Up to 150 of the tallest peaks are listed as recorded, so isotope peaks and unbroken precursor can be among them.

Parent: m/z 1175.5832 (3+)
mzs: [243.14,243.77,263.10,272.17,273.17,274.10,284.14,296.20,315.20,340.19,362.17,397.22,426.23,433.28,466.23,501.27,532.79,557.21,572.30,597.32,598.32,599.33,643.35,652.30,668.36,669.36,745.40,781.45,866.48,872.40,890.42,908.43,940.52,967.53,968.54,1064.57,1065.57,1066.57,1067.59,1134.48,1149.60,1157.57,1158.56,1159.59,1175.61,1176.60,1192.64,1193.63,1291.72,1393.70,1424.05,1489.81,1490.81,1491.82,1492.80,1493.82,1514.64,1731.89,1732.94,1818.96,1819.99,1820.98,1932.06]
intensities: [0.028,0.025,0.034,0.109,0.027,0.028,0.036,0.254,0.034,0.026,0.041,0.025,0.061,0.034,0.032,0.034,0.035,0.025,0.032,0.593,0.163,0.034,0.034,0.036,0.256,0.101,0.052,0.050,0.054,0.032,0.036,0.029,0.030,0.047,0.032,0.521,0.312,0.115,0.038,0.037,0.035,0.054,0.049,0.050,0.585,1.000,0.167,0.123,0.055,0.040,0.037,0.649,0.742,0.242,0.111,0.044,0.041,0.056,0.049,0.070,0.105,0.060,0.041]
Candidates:
#1 ITVFDENADEASTAELSK[GG]PTVQPWIAPPMPR	high, 90%
Mass error: -0.4 ppm
Bonds covered: 14 of 30
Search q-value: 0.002
Source protein: Mitotic checkpoint serine/threonine-protein kinase BUB1 beta (BUB1B, O60566)
Residues: 272-302
Taxon: Homo sapiens
Precursor neutral mass: 3523.728 Da
Stretches of unproven order: I1-A8, D9-E10, A11-E15, P19-T20, P27-M29, P30-R31
Peak assignments:
* 263.10 = internal FD
* 272.17 = y2
* 273.17 = y2 M+1
* 284.14 = internal PW
* 296.20 = b3-H2O
* 362.17 = internal VFD
* 426.23 = internal PTVQ
* 532.79 = y9++
* 572.30 = internal ELSK[GG]
* 597.32 = y5
* 598.32 = y5 M+1
* 599.33 = y5 M+2
* 668.36 = y6
* 669.36 = y6 M+1
* 745.40 = y13++
* 781.45 = y7
* 866.48 = y14++
* 872.40 = b8-H2O
* 890.42 = b8
* 967.53 = y8
* 968.54 = y8 M+1
* 1064.57 = y9
* 1065.57 = y9 M+1
* 1066.57 = y9 M+2
* 1134.48 = b10
* 1158.56 = b21-NH3++
* 1192.64 = y10
* 1193.63 = y10 M+1
* 1291.72 = y11
* 1489.81 = y13
* 1490.81 = y13 M+1
* 1818.96 = y15
* 1932.06 = y16

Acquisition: Biological source: Homo sapiens. Cleavage enzyme: trypsin. Acquired on Q Exactive Plus with HCD.